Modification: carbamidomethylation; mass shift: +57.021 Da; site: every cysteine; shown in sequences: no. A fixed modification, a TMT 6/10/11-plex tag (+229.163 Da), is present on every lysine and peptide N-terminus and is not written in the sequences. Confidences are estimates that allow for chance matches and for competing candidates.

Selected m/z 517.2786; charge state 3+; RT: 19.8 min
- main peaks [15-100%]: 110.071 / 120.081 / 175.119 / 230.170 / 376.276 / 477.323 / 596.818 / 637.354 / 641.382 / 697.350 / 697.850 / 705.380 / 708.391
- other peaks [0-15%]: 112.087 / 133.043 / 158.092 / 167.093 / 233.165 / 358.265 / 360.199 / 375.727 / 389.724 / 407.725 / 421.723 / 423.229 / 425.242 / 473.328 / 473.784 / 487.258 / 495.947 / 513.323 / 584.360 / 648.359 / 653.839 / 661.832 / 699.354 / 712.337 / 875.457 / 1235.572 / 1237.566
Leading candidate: M[+15.9949]VTAGHACTK 99%
Calculated mass: 1548.8158 Da; Precursor error: -1.2 ppm; Backbone bonds with an ion: 7 of 9; Species: Mus musculus; Termini: one end was not made by the enzyme
Fragment assignments: imm(H) 110.071, imm(C(cam)) 133.043, tag ion 230.170, y1-H2O 358.265, y1 376.276, b6++ 421.723, y5++ 423.229, y2 477.323, y7++ 487.258, parent-CH4SO+++ 495.947, b3-CH4SO 513.323, b4-CH4SO 584.360, y3 637.354, b5-CH4SO 641.382, b4 648.359, b5 705.380, y4 708.391

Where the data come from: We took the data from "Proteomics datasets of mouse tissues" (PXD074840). Sampled organism(s): Mus musculus. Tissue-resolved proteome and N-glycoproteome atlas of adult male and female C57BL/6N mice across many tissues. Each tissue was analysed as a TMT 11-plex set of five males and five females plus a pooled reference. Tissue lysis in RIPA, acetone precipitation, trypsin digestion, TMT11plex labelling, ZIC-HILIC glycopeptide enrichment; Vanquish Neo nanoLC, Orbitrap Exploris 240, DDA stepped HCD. The sample: strain: C57BL/6N; sex: male and female mixed in TMT set. Proteins were cut into peptides with trypsin. The measurements used Orbitrap Exploris 240 as the mass spectrometer and HCD for fragmentation.